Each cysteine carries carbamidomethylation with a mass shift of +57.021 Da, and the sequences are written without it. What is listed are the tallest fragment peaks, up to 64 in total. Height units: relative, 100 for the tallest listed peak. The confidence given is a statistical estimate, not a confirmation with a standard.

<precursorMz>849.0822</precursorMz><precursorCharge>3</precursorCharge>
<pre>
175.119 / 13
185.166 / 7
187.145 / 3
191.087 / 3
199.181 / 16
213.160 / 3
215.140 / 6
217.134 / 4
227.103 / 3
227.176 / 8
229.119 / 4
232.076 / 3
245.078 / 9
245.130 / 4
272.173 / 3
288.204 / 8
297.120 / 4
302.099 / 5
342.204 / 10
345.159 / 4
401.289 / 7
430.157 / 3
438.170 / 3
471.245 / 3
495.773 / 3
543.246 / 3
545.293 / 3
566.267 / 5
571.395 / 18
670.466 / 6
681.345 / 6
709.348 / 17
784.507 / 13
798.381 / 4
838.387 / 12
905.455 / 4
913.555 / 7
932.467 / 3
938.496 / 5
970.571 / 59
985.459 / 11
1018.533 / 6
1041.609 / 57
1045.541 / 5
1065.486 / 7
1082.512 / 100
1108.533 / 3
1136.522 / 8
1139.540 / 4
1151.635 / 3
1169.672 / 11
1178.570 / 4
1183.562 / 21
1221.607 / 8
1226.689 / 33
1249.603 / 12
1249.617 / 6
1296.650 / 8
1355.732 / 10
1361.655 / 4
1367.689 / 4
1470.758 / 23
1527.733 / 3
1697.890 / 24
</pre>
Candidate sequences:
  DANHKPELICALTPFEGLCGFR 99%
Mods: only the fixed ones
Formula: C112H173N31O33S2
Calculated mass: 2544.2253 Da
Matched intensity: 36%
Backbone bonds with an ion: 12 of 21
From protein: mannose-6-phosphate isomerase (manA, A0ABY3Z648)
Taxon: Streptomyces rimosus
Stretches of unproven order: D1-H4, P6-L8, G17-F21
Assignments:
y1: 175.119
y6: 709.348
y7: 838.387
y8: 985.459
y9: 1082.512
y10: 1183.562
y11: 1296.650
y12: 1367.689
y13: 1527.733
b4: 438.170
b5: 566.267
b8: 905.455
b9: 1018.533
b10: 1178.570
b11: 1249.603
y9-NH3: 1065.486
y18-H2O(2+): 1045.541
a11: 1221.607
int ICA: 345.159

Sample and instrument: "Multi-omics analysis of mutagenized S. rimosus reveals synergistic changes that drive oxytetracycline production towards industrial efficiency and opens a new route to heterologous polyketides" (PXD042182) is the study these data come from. Source species: Streptomyces rimosus subsp. rimosus. The sample: material: cells. The protein sample was treated with trypsin for digestion. Mass spectrometer: Q Exactive HF. Charge deconvolution was applied to those fragments whose charge was readable.